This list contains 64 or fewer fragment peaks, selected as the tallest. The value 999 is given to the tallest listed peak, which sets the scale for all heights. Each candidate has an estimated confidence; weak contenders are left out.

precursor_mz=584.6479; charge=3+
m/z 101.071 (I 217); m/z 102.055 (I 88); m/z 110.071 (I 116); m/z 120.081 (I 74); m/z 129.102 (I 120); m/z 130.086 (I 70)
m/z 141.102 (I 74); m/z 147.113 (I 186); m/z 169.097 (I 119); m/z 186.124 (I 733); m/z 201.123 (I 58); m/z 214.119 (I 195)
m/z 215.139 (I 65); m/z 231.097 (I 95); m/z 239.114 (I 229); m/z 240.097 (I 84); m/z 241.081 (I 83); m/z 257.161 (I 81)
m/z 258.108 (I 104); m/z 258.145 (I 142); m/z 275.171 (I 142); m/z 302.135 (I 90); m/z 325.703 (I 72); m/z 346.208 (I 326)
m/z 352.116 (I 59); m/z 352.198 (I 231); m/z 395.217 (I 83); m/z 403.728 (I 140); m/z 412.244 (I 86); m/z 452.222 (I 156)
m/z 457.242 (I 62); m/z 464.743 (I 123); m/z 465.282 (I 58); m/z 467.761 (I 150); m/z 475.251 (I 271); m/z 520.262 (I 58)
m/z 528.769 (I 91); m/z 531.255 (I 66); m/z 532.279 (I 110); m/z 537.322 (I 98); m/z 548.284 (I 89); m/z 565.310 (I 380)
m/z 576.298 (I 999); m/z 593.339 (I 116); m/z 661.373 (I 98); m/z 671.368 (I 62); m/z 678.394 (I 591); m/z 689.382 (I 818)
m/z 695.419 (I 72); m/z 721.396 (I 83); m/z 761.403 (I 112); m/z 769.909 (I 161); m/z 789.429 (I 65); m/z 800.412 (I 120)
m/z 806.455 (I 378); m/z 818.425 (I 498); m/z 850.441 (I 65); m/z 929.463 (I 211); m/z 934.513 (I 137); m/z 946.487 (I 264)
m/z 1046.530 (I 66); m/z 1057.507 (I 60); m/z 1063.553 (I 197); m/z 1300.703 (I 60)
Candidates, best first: {"NVTHLLQQELTEAQK": "secure"}
Chemical formula: C75H126N22O26
Measured neutral mass: 1750.922 Da
Residues the ladder does not order: N1-V2, T3-H4
Annotation:
147.113,y1 +K
275.171,y2 +Q
346.208,y3 +A
475.251,y4 +E
576.298,y5 +T
689.382,y6 +L
818.425,y7 +E
946.487,y8 +Q
1300.703,y11 +LLQ
769.909,y13²⁺ +TH
214.119,b2 +NV
452.222,b4 +TH
565.310,b5 +L
678.394,b6 +L
806.455,b7 +Q
403.728,b7²⁺
934.513,b8 +Q
467.761,b8²⁺
1063.553,b9 +E
532.279,b9²⁺
129.102,y1-H2O
130.086,y1-NH3
257.161,y2-H2O
258.145,y2-NH3
457.242,y4-H2O
671.368,y6-H2O
800.412,y7-H2O
929.463,y8-NH3
464.743,y8-H2O²⁺
1057.507,y9-NH3
528.769,y9-H2O²⁺
761.403,y13-NH3²⁺
548.284,b5-NH3
661.373,b6-NH3
789.429,b7-NH3
395.217,b7-NH3²⁺
1046.530,b9-NH3
186.124,a2
201.123,int VT
215.139,int LT
231.097,int TE
239.114,int TH
240.097,int QE-H2O
258.108,int QE
302.135,int TEA
352.198,int THL
465.282,int THLL
101.071,Q immonium
102.055,E immonium
110.071,H immonium

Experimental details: Ion dissociation was performed by HCD. Material: synthetic peptides.